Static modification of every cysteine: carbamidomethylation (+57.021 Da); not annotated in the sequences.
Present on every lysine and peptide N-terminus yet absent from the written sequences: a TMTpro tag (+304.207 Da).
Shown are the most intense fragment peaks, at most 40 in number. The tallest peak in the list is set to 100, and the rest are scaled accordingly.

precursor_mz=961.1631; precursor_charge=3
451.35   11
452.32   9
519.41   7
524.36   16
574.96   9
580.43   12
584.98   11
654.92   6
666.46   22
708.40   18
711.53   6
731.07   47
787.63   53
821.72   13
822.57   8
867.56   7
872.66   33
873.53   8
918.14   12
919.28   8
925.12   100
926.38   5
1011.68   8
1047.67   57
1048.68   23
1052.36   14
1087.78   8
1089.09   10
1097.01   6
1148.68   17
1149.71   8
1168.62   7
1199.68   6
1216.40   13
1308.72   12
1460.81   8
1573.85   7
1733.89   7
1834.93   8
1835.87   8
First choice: FPLM[+15.9949]LDMYELCTPELQEK (confidence 75%) or FPLMLDM[+15.9949]YELCTPELQEK (confidence 20%)
These differ only in where the modification sits.
Protein match: Ubiquitin carboxyl-terminal hydrolase 14 (USP14, P54578)
Position in protein: 349-366
Precursor neutral mass: 2880.467 Da
Interpreted peaks under the best match:
1047.67	y6+
787.63	b10++
731.07	b9++
1048.68	y6+ isotope
666.46	b8++
708.40	y3+
1148.68	y7+
524.36	y6++
821.72	y4+
1216.40	b17++
918.14	b12++
1308.72	y8+
580.43	y2+
451.35	y1+
584.98	b7++
574.96	y7++
1834.93	b12+
1460.81	b9+
1149.71	y7+ isotope
822.57	y4+ isotope
1835.87	b12+ isotope
1087.78	b15++
1168.62	b7+
1573.85	b10+
519.41	b6++
867.56	b11++
1733.89	b11+
711.53	y9++
654.92	y8++

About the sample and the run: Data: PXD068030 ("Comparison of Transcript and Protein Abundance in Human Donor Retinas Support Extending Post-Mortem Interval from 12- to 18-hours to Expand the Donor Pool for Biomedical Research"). Sample organism: Homo sapiens. Sample details: material: retina (macular punch inferior to fovea); mixed in multiplex: post-mortem interval 12 h and 18 h, 7 donors; fraction: high pH fraction 30% acetonitrile. Digestion enzyme: trypsin. These are CID spectra acquired on Orbitrap Eclipse. Expect fragment mass errors of up to 0.5 m/z.